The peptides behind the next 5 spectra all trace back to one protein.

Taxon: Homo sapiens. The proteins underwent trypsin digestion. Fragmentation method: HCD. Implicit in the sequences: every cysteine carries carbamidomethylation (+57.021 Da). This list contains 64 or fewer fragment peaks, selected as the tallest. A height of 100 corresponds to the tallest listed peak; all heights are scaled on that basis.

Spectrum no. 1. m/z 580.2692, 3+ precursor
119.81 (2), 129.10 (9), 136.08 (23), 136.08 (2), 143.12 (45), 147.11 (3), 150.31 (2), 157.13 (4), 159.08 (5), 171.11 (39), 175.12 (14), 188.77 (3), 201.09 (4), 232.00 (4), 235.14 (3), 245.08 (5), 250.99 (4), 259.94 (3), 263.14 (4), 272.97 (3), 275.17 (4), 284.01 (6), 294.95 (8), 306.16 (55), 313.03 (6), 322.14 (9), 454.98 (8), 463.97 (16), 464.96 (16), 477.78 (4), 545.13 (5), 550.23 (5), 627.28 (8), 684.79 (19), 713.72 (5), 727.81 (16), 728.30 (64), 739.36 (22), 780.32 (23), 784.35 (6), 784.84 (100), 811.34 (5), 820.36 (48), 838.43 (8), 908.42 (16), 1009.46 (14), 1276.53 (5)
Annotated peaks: 175.12 (y(1) +R), 306.16 (y(2) +M), 550.23 (y(4) +EN[Deamidated]), 780.32 (y(6) +ET), 908.42 (y(7) +K), 1009.46 (y(8) +T), 627.28 (y(10)++ +DE), 684.79 (y(11)++ +D), 728.30 (y(12)++ +S), 784.84 (y(13)++ +L), 820.36 (y(14)++ +A), 171.11 (b(2) +VA), 143.12 (a(2)), 245.08 (internal DE)
Top hit: VALSDDETKETEN[Deamidated]MR, confident, 99%

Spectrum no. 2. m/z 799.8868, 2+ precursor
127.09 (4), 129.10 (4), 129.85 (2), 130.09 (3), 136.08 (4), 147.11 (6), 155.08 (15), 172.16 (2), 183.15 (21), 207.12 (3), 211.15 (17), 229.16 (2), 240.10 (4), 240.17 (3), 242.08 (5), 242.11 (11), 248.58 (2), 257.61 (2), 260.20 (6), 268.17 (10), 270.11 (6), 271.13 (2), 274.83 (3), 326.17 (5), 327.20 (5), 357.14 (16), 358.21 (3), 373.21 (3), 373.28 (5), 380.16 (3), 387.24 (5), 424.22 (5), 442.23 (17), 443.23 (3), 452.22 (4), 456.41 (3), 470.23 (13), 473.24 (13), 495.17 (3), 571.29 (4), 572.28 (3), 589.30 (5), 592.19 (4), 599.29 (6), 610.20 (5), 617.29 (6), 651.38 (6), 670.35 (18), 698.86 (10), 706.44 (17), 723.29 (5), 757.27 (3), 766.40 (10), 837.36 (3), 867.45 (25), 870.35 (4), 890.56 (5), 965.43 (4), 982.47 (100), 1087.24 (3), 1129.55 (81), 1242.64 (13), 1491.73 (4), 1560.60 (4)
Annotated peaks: 147.11 (y(1) +K), 260.20 (y(2) +L), 373.28 (y(3) +I), 651.38 (y(5) +YD), 766.40 (y(6) +D), 867.45 (y(7) +T), 982.47 (y(8) +N[Deamidated]), 1129.55 (y(9) +F), 1242.64 (y(10) +L), 670.35 (y(11)++ +P), 698.86 (y(12)++ +G), 357.14 (b(4)), 470.23 (b(5) +L), 617.29 (b(6) +F), 129.10 (y(1)-H2O), 130.09 (y(1)-NH3), 242.08 (b(3)-H2O), 452.22 (b(5)-H2O), 599.29 (b(6)-H2O), 442.23 (a(5)), 589.30 (a(6)), 127.09 (internal GP-CO), 155.08 (internal GP), 183.15 (internal PL-CO), 211.15 (internal PL), 242.11 (internal SGP), 268.17 (internal GPL), 358.21 (internal PLF), 473.24 (internal PLFN[Deamidated]), 495.17 (internal N[Deamidated]TDY), 136.08 (immonium Y)
Top hit: DSGPLFN[Deamidated]TDYDILK, confident, 99%

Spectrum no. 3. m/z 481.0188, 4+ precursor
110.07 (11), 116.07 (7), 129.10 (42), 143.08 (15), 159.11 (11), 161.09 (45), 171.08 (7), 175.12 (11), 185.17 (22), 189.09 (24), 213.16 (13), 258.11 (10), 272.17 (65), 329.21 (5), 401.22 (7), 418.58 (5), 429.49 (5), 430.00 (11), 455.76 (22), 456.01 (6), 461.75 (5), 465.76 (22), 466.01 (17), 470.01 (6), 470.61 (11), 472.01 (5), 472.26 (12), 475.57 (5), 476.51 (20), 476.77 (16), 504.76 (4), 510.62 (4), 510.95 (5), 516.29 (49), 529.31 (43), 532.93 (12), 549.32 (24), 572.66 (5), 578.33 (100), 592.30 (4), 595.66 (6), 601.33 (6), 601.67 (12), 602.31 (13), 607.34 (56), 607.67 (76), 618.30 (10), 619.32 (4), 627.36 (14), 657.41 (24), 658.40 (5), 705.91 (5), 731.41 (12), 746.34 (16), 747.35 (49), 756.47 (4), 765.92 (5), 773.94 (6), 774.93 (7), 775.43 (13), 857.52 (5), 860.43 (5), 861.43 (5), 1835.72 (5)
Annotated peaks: 175.12 (y(1) +R), 272.17 (y(2) +P), 401.22 (y(3) +E), 529.31 (y(4) +K), 657.41 (y(5) +K), 329.21 (y(5)++), 756.47 (y(6) +V), 857.52 (y(7) +T), 627.36 (y(11)++), 418.58 (y(11)+++), 470.61 (y(12)+++ +R), 773.94 (y(13)++ +H), 516.29 (y(13)+++), 549.32 (y(14)+++ +V), 578.33 (y(15)+++ +S), 607.34 (y(16)+++ +S), 455.76 (y(16)++++), 189.09 (b(2) +TS), 171.08 (b(2)-H2O), 258.11 (b(3)-H2O), 161.09 (a(2)), 476.51 (p-H2O++++), 476.77 (p-NH3++++), 110.07 (immonium H), 456.01 (y(16)++++ isotope), 607.67 (y(16)+++ isotope)
Top hit: TSSVHRPPAMTVKKEPR, confident, 99%

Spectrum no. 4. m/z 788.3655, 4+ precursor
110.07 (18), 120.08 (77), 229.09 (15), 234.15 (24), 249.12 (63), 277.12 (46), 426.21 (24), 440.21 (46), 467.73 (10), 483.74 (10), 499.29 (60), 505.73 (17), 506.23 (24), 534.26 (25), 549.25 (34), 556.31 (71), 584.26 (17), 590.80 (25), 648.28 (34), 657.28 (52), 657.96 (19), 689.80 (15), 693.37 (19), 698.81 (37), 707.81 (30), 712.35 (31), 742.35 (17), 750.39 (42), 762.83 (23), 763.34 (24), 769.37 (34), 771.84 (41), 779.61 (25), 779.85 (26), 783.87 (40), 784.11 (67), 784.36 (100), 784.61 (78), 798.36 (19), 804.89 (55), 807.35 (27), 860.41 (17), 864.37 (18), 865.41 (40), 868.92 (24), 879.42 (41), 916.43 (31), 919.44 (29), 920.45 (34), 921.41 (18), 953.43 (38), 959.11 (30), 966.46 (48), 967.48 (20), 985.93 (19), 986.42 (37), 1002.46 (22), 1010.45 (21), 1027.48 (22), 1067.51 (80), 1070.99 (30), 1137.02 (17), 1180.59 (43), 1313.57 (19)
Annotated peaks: 234.15 (y(2) +SK), 499.29 (y(5) +PPA), 556.31 (y(6) +G), 693.37 (y(7) +H), 750.39 (y(8) +G), 865.41 (y(9) +N[Deamidated]), 966.46 (y(10) +T), 483.74 (y(10)++), 1067.51 (y(11) +T), 534.26 (y(11)++), 1180.59 (y(12) +L), 590.80 (y(12)++), 712.35 (y(14)++ +NE), 769.37 (y(15)++ +N), 804.89 (y(16)++ +A), 868.92 (y(17)++ +Q), 919.44 (y(18)++ +T), 1027.48 (y(20)++ +SE), 1070.99 (y(21)++ +S), 277.12 (b(2) +FE), 742.35 (b(6)), 879.42 (b(7) +H), 440.21 (b(7)++), 1010.45 (b(8) +M), 505.73 (b(8)++), 549.25 (b(9)++ +S), 1313.57 (b(11) +SE), 657.28 (b(11)++), 707.81 (b(12)++ +T), 771.84 (b(13)++ +Q), 807.35 (b(14)++ +A), 864.37 (b(15)++ +N), 921.41 (b(16)++ +N), 985.93 (b(17)++ +E), 860.41 (y(17)-NH3++), 648.28 (b(11)-H2O++), 698.81 (b(12)-H2O++), 762.83 (b(13)-H2O++), 763.34 (b(13)-NH3++), 798.36 (b(14)-H2O++), 249.12 (a(2)), 783.87 (p-H2O++++), 784.11 (p-NH3++++), 229.09 (internal NN), 110.07 (immonium H), 120.08 (immonium F), 784.36 (p-NH3++++ isotope), 784.61 (p-NH3++++ 2nd isotope), 986.42 (b(17)++ isotope)
Top hit: FEQSHLHMSSETQANNELTTN[Deamidated]GHGPPASK, confident, 99%

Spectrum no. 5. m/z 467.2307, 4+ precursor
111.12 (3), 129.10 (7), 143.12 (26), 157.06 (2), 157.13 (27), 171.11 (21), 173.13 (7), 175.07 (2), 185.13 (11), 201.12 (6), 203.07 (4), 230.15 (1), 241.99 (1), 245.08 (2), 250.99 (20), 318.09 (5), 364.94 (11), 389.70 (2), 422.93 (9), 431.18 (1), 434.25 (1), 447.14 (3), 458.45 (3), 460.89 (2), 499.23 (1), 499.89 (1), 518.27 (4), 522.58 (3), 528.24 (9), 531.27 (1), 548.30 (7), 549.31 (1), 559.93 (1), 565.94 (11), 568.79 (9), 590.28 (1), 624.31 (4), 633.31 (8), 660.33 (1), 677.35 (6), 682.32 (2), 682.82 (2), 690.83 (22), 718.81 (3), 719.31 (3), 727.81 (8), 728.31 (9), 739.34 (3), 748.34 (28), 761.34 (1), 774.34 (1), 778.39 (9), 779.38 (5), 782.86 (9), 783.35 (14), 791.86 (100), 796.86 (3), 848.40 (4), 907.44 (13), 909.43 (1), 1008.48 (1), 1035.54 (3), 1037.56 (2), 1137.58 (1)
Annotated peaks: 434.25 (y(3) +MRK), 548.30 (y(4) +N), 677.35 (y(5) +E), 778.39 (y(6) +T), 389.70 (y(6)++), 907.44 (y(7) +E), 1035.54 (y(8) +K), 518.27 (y(8)++), 568.79 (y(9)++ +T), 633.31 (y(10)++ +E), 690.83 (y(11)++ +D), 460.89 (y(11)+++), 748.34 (y(12)++ +D), 499.23 (y(12)+++), 791.86 (y(13)++ +S), 528.24 (y(13)+++), 848.40 (y(14)++ +L), 565.94 (y(14)+++), 171.11 (b(2) +VA), 129.10 (y(1)-H2O), 531.27 (y(4)-NH3), 624.31 (y(10)-H2O++), 682.32 (y(11)-NH3++), 739.34 (y(12)-H2O++), 782.86 (y(13)-H2O++), 783.35 (y(13)-NH3++), 143.12 (a(2)), 157.13 (internal AL-CO), 173.13 (internal LS-CO), 175.07 (internal SD-CO), 185.13 (internal AL), 201.12 (internal LS), 203.07 (internal SD), 230.15 (internal TK), 245.08 (internal DE), 318.09 (internal SDD), 431.18 (internal LSDD), 447.14 (internal SDDE), 682.82 (y(11)-NH3++ isotope)
Top hit: VALSDDETKETENMRK, confident, 99%

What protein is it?
DNA polymerase delta subunit 3 (POLD3, Q15054).

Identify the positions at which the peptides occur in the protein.
DSGPLFNTDYDILK (110-123), FEQSHLHMSSETQANNELTTNGHGPPASK (155-183), VALSDDETKETENMR (304-318), VALSDDETKETENMRK (304-319), TSSVHRPPAMTVKKEPR (421-437).

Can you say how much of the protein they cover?
Coverage: 76 of 466 residues, 16%.